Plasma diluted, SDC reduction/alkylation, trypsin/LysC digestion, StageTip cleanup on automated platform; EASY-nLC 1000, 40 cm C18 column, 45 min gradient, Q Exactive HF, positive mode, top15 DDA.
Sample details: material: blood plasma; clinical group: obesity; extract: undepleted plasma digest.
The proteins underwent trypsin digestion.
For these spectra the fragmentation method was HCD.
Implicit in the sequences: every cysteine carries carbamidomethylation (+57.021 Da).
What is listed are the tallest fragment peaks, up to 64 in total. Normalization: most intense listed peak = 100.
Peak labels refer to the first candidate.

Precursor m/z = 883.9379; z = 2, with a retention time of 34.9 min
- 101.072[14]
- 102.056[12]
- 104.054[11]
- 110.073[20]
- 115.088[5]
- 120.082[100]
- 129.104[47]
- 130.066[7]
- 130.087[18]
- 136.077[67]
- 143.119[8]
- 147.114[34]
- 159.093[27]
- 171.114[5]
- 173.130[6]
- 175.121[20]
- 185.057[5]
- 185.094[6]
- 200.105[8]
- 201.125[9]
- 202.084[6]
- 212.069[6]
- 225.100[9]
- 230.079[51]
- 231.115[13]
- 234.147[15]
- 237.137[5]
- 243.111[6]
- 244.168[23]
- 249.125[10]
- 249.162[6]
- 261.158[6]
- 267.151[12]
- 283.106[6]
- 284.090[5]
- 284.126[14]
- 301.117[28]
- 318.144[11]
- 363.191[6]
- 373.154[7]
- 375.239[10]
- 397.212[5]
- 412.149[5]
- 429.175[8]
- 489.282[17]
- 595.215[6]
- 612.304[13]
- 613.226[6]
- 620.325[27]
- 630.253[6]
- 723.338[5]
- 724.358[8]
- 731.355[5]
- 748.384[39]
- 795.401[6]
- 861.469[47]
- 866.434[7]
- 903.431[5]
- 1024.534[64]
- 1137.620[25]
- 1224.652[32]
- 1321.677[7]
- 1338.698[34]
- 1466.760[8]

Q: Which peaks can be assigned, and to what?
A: immonium Q (101.072), immonium M (104.054), immonium Y (136.077), internal-SL-CO (173.130), y1 (175.121), internal-SL (201.125), a2 (202.084), b2-H2O (212.069), b2 (230.079), b3-H2O (283.106), b3-NH3 (284.090), b3 (301.117), y3 (375.239), y4 (489.282), y5 (620.325), y6-NH3 (731.355), y6 (748.384), y7 (861.469), y8 (1024.534), y9 (1137.620), y10 (1224.652), y11-NH3 (1321.677), y11 (1338.698)

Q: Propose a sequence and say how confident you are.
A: DNAKNSLYLQMNSLR - high